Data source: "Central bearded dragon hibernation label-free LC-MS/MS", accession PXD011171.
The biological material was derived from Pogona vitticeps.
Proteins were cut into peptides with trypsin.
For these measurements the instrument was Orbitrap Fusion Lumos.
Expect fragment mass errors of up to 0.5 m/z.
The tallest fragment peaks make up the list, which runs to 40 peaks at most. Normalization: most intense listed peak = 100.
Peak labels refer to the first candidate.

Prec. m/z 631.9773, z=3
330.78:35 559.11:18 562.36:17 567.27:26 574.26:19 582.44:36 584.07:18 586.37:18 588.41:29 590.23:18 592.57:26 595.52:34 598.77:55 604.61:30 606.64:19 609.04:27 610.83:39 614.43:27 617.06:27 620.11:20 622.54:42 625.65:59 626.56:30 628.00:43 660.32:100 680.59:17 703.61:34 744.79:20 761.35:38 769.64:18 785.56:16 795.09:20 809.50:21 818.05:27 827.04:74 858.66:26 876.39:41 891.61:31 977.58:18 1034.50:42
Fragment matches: 660.32: y5+ | 330.78: y5++ | 761.35: y6+ +T | 876.39: y7+ +D | 977.58: y8+ +T | 1034.50: y9+ +G | 827.04: y15++ | 567.27: b11++ | 574.26: b16+++ | 818.05: y15-H2O++ | 614.43: b6-NH3+ | 609.04: b12-H2O++
Call: IKGKGM(+15.99)QTGTDTPEMQR
Probability: 90%
Calculated mass: 1892.9084 Da
Intensity explained: 38%
Backbone bonds with an ion: 7 of 16
From protein: Nebulette isoform X1 (NEBL, A0A6J0UBW4)
Location: 564-580
Precursor neutral mass: 1892.910 Da